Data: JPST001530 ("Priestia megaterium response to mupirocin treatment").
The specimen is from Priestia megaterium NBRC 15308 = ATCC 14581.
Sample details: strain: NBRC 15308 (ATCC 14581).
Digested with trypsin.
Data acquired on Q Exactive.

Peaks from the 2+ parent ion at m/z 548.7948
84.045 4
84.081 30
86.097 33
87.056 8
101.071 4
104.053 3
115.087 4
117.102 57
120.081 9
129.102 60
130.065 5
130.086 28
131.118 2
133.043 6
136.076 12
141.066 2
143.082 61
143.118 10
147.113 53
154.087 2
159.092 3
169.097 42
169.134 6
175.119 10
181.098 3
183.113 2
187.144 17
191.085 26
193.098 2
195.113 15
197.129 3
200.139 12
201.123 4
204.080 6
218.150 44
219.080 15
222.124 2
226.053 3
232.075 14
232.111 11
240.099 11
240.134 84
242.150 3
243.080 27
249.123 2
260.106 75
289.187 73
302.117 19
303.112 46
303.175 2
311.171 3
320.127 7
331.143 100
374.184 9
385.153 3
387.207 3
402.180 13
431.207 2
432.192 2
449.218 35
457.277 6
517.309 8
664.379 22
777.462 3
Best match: SMTIFTLQR (good)
Elemental formula: C48H81N13O14S; Theoretical neutral mass: 1095.5747 Da; Precursor mass error: +0.3 ppm; Backbone bonds with an ion: 6 of 8; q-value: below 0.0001; Protein: Helix-turn-helix family protein (BG04_4263, A0A0B6ATJ7); Position in protein: 266-274; Organism: Priestia megaterium; Neutral mass: 1095.575 Da
Fragment ions: imm Q-NH3 (84.045), imm L/I (86.097), imm Q (101.071), imm M (104.053), imm F (120.081), y1 (175.119), a2 (191.085), b2 (219.080), b3-H2O (302.117), y2 (303.175), b3 (320.127), y4 (517.309), y5 (664.379), y6 (777.462)